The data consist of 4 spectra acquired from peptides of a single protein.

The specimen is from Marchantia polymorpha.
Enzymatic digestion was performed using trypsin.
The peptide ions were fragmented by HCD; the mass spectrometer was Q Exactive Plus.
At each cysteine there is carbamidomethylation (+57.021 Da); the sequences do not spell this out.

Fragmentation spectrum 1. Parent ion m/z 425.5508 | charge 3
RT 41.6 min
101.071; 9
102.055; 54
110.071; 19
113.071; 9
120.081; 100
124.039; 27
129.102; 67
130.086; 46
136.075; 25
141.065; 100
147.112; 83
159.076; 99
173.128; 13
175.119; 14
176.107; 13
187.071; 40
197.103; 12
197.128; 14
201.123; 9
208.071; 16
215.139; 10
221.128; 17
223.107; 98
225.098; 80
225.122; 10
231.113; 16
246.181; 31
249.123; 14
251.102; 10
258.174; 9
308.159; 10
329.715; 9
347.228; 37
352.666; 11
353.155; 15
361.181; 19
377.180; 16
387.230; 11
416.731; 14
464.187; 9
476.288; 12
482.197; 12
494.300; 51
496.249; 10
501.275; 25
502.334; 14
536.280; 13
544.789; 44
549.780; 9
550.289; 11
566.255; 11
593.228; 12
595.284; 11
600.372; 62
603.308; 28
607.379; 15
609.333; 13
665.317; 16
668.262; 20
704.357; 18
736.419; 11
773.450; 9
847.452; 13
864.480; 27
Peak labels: y1 +K 147.112; y2 +V 246.181; y3 +T 347.228; y4 +F 494.300; y5 +L 607.379; y6 +E 736.419; y7 +Q 864.480; y8++ +H 501.275; y9++ +S 544.789; b2 +GE 187.071; b6 668.262; y1-H2O 129.102; y1-NH3 130.086; y4-H2O 476.288; y7-NH3 847.452; y9-NH3++ 536.280; a2 159.076; internal TV-CO 173.128; internal SH-CO 197.103; internal TV 201.123; internal FT-CO 221.128; internal SH 225.098; internal FT-H2O 231.113; internal FT 249.123; internal SHQ 353.155; internal ESHQ 482.197; immonium Q 101.071; immonium E 102.055; immonium H 110.071; immonium F 120.081
Likeliest peptide: GESHQELFTVK (0.99)

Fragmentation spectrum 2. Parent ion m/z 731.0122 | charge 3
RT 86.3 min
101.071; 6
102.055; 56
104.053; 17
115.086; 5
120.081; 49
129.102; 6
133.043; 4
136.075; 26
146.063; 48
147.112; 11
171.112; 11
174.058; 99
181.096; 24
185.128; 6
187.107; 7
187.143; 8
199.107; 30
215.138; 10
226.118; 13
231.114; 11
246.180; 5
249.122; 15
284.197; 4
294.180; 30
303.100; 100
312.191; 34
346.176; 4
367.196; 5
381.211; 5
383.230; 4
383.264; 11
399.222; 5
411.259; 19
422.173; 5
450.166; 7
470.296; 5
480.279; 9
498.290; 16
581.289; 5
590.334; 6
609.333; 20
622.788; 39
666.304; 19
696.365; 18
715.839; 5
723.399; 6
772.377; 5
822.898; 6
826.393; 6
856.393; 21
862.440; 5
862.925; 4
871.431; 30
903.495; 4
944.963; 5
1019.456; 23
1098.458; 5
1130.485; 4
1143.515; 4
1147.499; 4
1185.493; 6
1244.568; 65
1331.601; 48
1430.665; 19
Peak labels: y1 +K 147.112; y2 +V 246.180; y5 +PEH 609.333; y6 +S 696.365; y7 +C 856.393; y8 +Y 1019.456; y10 +PQ 1244.568; y10++ 622.788; y11 +S 1331.601; y11++ 666.304; y12 +V 1430.665; y12++ 715.839; y13++ +I 772.377; y14++ +T 822.898; y15++ +P 871.431; y15+++ 581.289; y16++ +F 944.963; b1 +[Acetyl]-M 174.058; b2 +E 303.100; b3 +F 450.166; y1-H2O 129.102; y9-NH3 1130.485; a1 146.063; a3 422.173; internal PT-CO 171.112; internal PT-H2O 181.096; internal VS 187.107; internal TI-CO 187.143; internal PT 199.107; internal TI 215.138; internal PQ 226.118; internal PTI-H2O 294.180; internal PTI 312.191; internal FPT 346.176; internal PTIV 411.259; internal PTIVS 498.290; immonium Q 101.071; immonium E 102.055; immonium M 104.053; immonium F 120.081; immonium C(cam) 133.043; immonium Y 136.075
Likeliest peptide: [Acetyl]-MEFPTIVSPQYCSPEHVK (0.99)

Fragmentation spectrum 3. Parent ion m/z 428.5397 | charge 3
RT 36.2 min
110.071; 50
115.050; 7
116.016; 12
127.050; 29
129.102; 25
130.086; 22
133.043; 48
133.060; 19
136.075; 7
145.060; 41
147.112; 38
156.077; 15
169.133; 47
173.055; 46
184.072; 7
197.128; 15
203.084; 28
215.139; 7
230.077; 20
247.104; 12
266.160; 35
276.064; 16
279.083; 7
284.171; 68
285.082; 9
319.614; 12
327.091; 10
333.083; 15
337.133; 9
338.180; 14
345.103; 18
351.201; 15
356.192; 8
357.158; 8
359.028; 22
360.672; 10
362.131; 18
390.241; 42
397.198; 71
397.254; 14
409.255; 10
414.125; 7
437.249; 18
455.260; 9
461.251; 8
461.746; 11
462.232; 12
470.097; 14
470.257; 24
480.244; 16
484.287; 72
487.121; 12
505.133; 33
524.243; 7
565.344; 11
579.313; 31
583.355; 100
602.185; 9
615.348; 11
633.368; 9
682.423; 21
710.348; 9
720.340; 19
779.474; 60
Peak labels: y1 +K 147.112; y2 +H 284.171; y3 +I 397.254; y4 +S 484.287; y5 +V 583.355; y6 +V 682.423; y7 +P 779.474; y7++ 390.241; y8++ +C 470.257; b2 +DG 173.055; b3 +G 230.077; b4 +D 345.103; b5 +C 505.133; b6 +P 602.185; y1-H2O 129.102; y1-NH3 130.086; y2-H2O 266.160; y5-H2O 565.344; y8-H2O++ 461.251; y8-NH3++ 461.746; b4-H2O 327.091; b5-H2O 487.121; a2 145.060; internal GG 115.050; internal PV-CO 169.133; internal PV 197.128; internal DC 276.064; internal GDC 333.083; internal SIH 338.180; internal CPV 357.158; internal VSIH 437.249; internal PVVSIH 633.368; immonium H 110.071; immonium C(cam) 133.043
Likeliest peptide: DGGDCPVVSIHK (0.99)
Further peaks fit a co-eluting peptide: M[Oxidation]MVEGFK, 2+, precursor 429.20. Ions: b2 279.083; y3 351.201; y4 480.244; y5 579.313; y6 710.348

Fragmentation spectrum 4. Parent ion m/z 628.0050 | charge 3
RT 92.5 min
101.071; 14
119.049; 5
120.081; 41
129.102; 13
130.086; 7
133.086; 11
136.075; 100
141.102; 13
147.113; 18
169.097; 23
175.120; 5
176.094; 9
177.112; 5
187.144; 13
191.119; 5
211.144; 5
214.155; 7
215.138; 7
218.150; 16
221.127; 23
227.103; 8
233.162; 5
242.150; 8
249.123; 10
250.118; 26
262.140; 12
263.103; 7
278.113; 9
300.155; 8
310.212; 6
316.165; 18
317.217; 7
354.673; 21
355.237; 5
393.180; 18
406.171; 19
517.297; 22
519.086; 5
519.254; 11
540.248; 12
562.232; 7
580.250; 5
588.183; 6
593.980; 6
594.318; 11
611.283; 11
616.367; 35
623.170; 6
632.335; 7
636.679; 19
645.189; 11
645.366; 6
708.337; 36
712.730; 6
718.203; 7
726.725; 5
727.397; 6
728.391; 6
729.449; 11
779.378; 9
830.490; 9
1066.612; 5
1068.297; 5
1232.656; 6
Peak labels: y1 +K 147.113; y2 +A 218.150; y3 +V 317.217; y5 +AE 517.297; y6 +V 616.367; y7 +I 729.449; y8 +T 830.490; b2 +NY 278.113; b3 +Q 406.171; b4 +I 519.254; b5 +I 632.335; y1-H2O 129.102; y1-NH3 130.086; y12-H2O 1232.656; a2 250.118; internal TI-CO 187.144; internal QI-CO 214.155; internal TI 215.138; internal QI 242.150; internal FD 263.103; internal VAE 300.155; immonium Q 101.071; immonium F 120.081; immonium Y 136.075
Likeliest peptide: NYQIIFDGTTIVAEVAK (0.99)

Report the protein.
Tubby C-terminal domain-containing protein (AXG93_3040s1160, A0A176VZR2).

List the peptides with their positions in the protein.
MEFPTIVSPQYCSPEHVK (1-18), DGGDCPVVSIHK (61-72), GESHQELFTVK (86-96), NYQIIFDGTTIVAEVAK (130-146).

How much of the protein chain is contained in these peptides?
Sequence coverage: 58/203 residues, 29%.